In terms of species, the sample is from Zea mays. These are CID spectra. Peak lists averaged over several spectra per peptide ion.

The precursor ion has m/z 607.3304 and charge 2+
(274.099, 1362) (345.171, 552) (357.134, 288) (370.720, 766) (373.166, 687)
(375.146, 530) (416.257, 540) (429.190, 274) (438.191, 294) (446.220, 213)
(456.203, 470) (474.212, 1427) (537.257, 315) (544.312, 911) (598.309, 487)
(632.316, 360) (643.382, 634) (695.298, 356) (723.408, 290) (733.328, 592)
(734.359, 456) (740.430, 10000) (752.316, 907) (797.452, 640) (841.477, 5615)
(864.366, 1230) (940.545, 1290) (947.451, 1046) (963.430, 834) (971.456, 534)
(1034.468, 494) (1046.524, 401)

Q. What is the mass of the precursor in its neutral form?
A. Subtract 1.00728 from the m/z and multiply the result by 2: 1212.646 Da.

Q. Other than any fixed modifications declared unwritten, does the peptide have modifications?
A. The answer is no.

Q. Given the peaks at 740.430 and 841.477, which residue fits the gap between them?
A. The separation is 101.047, consistent with threonine (T) at residue mass 101.048.

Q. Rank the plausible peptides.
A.
* SGEVTPVQVAAR: almost certain, 99%

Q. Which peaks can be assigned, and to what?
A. 274.099 b3+, 345.171 a4+, 370.720 y7++, 373.166 b4+, 416.257 y4+, 446.220 a5+, 456.203 b5-H2O+, 474.212 b5+, 544.312 y5+, 643.382 y6+, 723.408 y7-NH3+, 740.430 y7+, 841.477 y8+, 940.545 y9+

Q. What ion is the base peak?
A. m/z 740.430, ion y7+, the last 7 residues (PVQVAAR), charge 1+.